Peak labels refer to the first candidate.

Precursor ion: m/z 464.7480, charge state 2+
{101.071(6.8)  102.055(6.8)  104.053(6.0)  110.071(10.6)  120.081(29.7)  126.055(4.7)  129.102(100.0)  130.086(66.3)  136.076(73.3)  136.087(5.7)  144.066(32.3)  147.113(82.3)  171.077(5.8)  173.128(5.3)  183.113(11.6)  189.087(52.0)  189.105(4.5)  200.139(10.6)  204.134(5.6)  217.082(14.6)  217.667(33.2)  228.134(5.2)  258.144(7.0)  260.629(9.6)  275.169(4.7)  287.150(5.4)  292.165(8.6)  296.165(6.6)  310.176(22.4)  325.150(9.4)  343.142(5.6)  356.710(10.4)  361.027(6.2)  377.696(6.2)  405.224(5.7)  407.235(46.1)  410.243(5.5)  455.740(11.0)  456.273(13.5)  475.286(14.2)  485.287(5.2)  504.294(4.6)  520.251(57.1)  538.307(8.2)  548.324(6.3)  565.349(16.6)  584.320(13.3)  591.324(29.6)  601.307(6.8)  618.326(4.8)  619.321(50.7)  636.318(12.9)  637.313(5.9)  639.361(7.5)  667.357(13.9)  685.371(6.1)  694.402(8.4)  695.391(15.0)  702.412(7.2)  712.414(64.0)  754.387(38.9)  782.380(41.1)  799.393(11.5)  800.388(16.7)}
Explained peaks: y_1+ +K 147.113; y_2+ +Y 310.176; y_4+ +RV 565.349; y_5+ +F 712.414; y_5++ 356.710; y_6++ +T 407.235; b_2+ +DT 217.082; b_4+ +FR 520.251; b_4++ 260.629; b_5+ +V 619.321; b_6+ +Y 782.380; y_1-H2O+ 129.102; y_1-NH3+ 130.086; y_2-H2O+ 292.165; y_4-NH3+ 548.324; y_5-NH3+ 695.391; b_5-H2O+ 601.307; a_2+ 189.087; a_5+ 591.324; a_6+ 754.387; precursor-H2O++ 455.740; internal-TFR 405.224; internal-TFRV 504.294; F immonium 120.081; Y immonium 136.076
Top hit: DTFRVYK
Certainty: very strong, 99%
Monoisotopic mass: 927.4814 Da; Mass error: +0.0 ppm; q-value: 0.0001; Source protein: Protein phosphatase methylesterase 1 (Ppme1, Q8BVQ5); Location: 65-71; Taxon: Mus musculus; Order not shown by the fragments: none

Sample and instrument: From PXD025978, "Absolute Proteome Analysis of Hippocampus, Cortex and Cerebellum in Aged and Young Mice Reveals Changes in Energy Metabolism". Taxonomy: Mus musculus. Sample details: strain: C57BL/10J; extract: SDS lysate, MED FASP LysC and trypsin digest. Protein digestion was performed with trypsin. MS/MS on Q Exactive HF, fragmentation by HCD.